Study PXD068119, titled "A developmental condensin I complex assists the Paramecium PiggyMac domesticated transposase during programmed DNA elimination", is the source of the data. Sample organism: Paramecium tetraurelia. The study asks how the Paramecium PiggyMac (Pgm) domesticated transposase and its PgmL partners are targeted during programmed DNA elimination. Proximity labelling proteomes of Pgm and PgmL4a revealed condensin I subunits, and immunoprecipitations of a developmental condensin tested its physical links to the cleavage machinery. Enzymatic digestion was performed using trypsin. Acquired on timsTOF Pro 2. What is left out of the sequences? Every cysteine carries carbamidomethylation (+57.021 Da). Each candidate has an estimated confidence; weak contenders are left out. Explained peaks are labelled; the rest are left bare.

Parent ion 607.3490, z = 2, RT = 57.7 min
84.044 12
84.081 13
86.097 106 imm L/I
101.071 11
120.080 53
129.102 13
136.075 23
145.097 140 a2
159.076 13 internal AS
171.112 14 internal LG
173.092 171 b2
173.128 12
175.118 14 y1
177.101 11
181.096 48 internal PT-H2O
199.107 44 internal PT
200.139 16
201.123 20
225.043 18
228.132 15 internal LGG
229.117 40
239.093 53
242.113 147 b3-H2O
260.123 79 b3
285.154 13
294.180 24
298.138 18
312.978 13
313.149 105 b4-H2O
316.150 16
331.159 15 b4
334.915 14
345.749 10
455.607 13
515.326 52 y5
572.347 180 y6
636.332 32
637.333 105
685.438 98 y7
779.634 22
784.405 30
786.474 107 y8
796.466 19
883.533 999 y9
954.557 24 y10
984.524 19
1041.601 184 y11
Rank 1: TASAPTLGGLLGR - high, 99%
Precursor mass error: +0.7 ppm | Matched intensity: 80% | Bond coverage: 8 of 12 | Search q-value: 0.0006